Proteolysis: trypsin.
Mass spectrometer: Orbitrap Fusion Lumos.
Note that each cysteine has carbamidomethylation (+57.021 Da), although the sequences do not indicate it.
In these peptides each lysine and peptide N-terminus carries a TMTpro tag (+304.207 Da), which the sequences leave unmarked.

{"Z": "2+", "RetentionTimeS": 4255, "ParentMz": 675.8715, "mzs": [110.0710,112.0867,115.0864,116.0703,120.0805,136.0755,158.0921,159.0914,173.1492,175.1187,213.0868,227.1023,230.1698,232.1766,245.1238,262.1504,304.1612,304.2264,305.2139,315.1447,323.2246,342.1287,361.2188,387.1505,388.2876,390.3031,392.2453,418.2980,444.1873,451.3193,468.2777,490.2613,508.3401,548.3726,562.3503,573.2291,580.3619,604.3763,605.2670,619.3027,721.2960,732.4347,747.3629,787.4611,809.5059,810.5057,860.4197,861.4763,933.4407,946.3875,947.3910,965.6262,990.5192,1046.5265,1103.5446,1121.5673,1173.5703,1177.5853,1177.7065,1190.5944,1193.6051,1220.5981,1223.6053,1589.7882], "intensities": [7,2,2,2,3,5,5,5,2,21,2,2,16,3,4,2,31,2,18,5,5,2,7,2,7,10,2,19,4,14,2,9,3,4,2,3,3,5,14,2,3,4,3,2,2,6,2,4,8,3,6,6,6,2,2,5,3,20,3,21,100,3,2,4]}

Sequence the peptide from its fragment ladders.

At charge 2+, a precursor m/z of 675.8715 gives a neutral mass of 1349.728 Da.

y series, read from the C-terminus, beginning at water plus a proton (19.018):
y1 175.1187: +156.1009 = R
y2 262.1504: +87.0317 = S
y3 361.2188: +99.0684 = V
y4 490.2613: +129.0425 = E
y5 619.3027: +129.0414 = E
y6 747.3629: +128.0602 = Q
y7 933.4407: +186.0778 = W
Step from the final y ion to the whole peptide (MH+): 417.30 = L/I with the terminal +304.21

Starting from a proton (1.007), the b series reads from the N-terminus:
b1 418.2980: +417.2907 = L/I with the terminal +304.21
b2 604.3763: +186.0783 = W
b3 732.4347: +128.0584 = Q
b4 861.4763: +129.0416 = E
b5 990.5192: +129.0429 = E
(MH+ - H2O) less the final b ion: 342.21 = an unassigned stretch

This spectrum was matched to IWQEEVSR, which has a computed mass of 1349.726 Da. The ladders do not distinguish L from I.

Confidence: firm, 99%
Explained peaks:
* 112.09 = imm(R-NH3)
* 158.09 = y1-NH3
* 159.09 = imm(W)
* 175.12 = y1
* 245.12 = y2-NH3
* 262.15 = y2
* 305.21 = tag ion
* 361.22 = y3
* 387.15 = internal-QEE
* 390.30 = a1
* 418.30 = b1
* 444.19 = internal-WQE
* 490.26 = y4
* 573.23 = internal-WQEE
* 604.38 = b2
* 619.30 = y5
* 732.43 = b3
* 747.36 = y6
* 861.48 = b4
* 933.44 = y7
* 990.52 = b5